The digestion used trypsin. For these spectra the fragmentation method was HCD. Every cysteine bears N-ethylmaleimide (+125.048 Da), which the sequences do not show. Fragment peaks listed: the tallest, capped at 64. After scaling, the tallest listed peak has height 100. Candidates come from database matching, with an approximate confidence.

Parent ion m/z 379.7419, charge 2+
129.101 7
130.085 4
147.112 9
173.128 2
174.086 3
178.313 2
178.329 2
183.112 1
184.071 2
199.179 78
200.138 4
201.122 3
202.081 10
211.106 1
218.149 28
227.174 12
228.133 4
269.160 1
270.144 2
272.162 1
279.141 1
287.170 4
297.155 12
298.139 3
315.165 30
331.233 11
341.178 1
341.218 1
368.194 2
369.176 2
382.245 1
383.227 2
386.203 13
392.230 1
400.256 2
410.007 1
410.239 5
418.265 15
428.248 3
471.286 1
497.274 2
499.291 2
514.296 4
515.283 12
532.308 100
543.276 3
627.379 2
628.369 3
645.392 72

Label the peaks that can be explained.
y1-H2O (129.101) | y1-NH3 (130.085) | y1 (147.112) | int NS-CO (174.086) | int NS-H2O (184.071) | a2 (199.179) | y2-H2O (200.138) | y2-NH3 (201.122) | int NS (202.081) | y2 (218.149) | b2 (227.174) | int IN (228.133) | int SLA (272.162) | int INS-H2O (297.155) | int INS (315.165) | y3 (331.233) | b3 (341.218) | int NSLA (386.203) | y4-H2O (400.256) | b4-H2O (410.239) | y4 (418.265) | b4 (428.248) | y5-H2O (514.296) | y5-NH3 (515.283) | y5 (532.308) | y6-H2O (627.379) | y6-NH3 (628.369) | y6 (645.392)

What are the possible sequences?
IINSLAK
P(correct): 99%